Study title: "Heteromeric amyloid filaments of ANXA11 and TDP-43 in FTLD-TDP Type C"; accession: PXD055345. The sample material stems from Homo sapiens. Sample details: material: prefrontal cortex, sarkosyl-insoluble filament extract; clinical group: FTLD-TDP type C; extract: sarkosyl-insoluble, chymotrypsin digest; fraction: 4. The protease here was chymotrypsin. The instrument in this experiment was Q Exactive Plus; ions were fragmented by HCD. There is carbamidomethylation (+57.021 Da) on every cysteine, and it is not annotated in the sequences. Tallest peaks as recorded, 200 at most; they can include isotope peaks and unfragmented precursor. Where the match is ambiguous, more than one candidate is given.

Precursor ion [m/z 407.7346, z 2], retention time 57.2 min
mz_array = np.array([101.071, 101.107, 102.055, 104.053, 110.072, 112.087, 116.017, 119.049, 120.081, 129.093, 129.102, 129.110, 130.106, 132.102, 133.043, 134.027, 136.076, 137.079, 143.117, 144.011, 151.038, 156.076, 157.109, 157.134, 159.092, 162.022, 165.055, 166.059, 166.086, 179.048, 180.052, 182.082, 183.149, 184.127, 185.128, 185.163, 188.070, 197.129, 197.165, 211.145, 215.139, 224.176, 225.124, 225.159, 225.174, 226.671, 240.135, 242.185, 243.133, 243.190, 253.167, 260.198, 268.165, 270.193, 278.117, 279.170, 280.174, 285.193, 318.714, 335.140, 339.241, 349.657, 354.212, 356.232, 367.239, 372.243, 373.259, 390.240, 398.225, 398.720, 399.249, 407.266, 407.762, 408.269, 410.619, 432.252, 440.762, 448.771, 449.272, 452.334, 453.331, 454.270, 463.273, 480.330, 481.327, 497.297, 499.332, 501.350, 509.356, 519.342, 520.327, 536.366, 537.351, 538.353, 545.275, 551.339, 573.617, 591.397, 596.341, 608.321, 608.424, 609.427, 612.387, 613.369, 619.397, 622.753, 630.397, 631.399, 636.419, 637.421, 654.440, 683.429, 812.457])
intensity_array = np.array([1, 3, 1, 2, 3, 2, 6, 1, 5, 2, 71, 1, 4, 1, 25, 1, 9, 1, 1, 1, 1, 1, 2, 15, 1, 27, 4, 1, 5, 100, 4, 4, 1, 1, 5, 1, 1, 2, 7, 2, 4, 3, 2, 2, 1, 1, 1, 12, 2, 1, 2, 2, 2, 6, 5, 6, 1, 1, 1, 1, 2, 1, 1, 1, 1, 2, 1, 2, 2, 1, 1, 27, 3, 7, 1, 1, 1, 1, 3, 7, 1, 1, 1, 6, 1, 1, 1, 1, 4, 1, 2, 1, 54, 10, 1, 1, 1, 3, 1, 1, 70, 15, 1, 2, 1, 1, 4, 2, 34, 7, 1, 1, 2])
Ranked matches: {"RLPLGVC": 0.99}
PTMs: only the fixed ones; Intensity explained: 53%; Backbone bonds with an ion: 4 of 6; Source protein: Methylmalonate-semialdehyde/malonate-semialdehyde dehydrogenase [acylating], mitochondrial (ALDH6A1, Q02252); Position in protein: 173-179; Taxon: Homo sapiens; Termini: one end was not made by the enzyme
Assignments: 112.09 (imm R-NH3), 133.04 (imm C(cam)), 179.05 (y1), 180.05 (y1 isotope), 253.17 (b2-NH3), 268.17 (PLG internal), 270.19 (b2), 278.12 (y2), 318.71 (b6^2+), 335.14 (y3), 452.33 (a4), 480.33 (b4), 509.36 (a5), 519.34 (b5-H2O), 520.33 (b5-NH3), 537.35 (b5), 538.35 (b5 isotope), 545.28 (y5), 608.42 (a6), 609.43 (a6 isotope), 619.40 (b6-NH3), 636.42 (b6), 637.42 (b6 isotope)